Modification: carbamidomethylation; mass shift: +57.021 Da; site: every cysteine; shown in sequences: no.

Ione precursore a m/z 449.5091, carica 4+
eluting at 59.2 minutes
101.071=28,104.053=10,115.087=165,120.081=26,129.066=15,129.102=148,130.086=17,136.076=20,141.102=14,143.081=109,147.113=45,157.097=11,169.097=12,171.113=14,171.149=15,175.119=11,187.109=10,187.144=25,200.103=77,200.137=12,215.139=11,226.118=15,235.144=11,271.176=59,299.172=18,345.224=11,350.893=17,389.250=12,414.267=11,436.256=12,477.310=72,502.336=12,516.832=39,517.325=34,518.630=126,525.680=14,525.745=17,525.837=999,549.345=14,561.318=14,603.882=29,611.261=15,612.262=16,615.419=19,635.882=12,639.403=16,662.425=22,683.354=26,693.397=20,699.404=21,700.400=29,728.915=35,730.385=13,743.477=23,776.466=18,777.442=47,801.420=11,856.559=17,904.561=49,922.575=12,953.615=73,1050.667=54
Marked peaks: 175.12 is y1 +R; 345.22 is y3 +GL; 635.88 is y11²⁺; 693.40 is y12²⁺ +D; 728.92 is y13²⁺ +A; 777.44 is y14²⁺ +P; 518.63 is y14³⁺; 561.32 is y16³⁺ +GA; 171.11 is b2 +IG; 271.18 is y2-NH3; 101.07 is Imm-Q
Sequences that fit:
* IGAPADQKRTLDALGLR (prob. 90%)
PTMs: none; Molecular formula: C77H135N25O24; Monoisotopic mass: 1794.0112 Da; Precursor mass error: -2.2 ppm; Backbone bonds with an ion: 8 of 16; Precursor neutral mass: 1794.007 Da; Stretches of unproven order: Q7-L14, G15-L16
Probably co-isolated: AAGVPPLQLINKK (3+, m/z 450.28): 143.08 is b2; 147.11 is y1; 200.10 is b3; 299.17 is b4; 389.25 is y3; 502.34 is y4; 615.42 is y5; 743.48 is y6; 856.56 is y7; 953.62 is y8; 1050.67 is y9

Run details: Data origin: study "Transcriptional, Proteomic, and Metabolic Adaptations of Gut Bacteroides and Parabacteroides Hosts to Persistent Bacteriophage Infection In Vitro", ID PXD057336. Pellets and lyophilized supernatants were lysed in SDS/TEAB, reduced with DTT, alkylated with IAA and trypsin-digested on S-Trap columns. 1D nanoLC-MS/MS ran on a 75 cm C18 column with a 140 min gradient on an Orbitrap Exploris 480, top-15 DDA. The proteins had been digested by trypsin. Mass spectrometer: Orbitrap Exploris 480. Fragmentation method: HCD.